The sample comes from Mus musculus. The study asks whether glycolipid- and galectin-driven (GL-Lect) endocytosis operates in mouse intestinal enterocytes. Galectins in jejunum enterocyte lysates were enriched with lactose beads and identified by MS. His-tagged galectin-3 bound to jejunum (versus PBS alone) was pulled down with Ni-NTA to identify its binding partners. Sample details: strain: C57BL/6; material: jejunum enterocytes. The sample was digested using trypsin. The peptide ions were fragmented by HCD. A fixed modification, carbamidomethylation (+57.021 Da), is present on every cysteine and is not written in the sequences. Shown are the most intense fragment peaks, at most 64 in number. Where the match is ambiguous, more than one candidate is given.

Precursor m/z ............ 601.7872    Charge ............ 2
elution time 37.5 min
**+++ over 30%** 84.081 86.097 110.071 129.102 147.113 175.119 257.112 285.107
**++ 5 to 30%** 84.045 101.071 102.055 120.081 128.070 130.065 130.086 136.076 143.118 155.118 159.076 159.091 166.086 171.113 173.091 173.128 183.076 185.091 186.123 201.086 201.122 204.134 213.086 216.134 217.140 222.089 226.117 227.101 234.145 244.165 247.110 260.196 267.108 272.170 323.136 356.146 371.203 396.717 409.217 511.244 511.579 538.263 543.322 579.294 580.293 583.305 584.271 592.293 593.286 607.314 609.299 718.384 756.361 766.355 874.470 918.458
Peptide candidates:
1. (+26.02)-EEAEALYHSK (confidence 0.90)
Modified residues: an acetaldehyde adduct on the N-terminus
Mass error: -1.4 ppm
Cleavages seen: 6 of 9
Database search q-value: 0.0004
Source protein: Keratin, type II cytoskeletal 2 epidermal (KRT2, P35908)
Protein positions: 365-374
Protein's organism: Homo sapiens
Ions assigned: imm E-18 at 84.045, imm K-17 at 84.081, imm L/I at 86.097, imm E at 102.055, imm H at 110.071, a1 at 128.070, y1-18 at 129.102, y1-17 at 130.086, imm Y at 136.076, y1 at 147.113, y2-18 at 216.134, y2 at 234.145, a2 at 257.112, b2 at 285.107, b3 at 356.146, y3 at 371.203, parent-17^2 at 593.286, y6 at 718.384, y8 at 918.458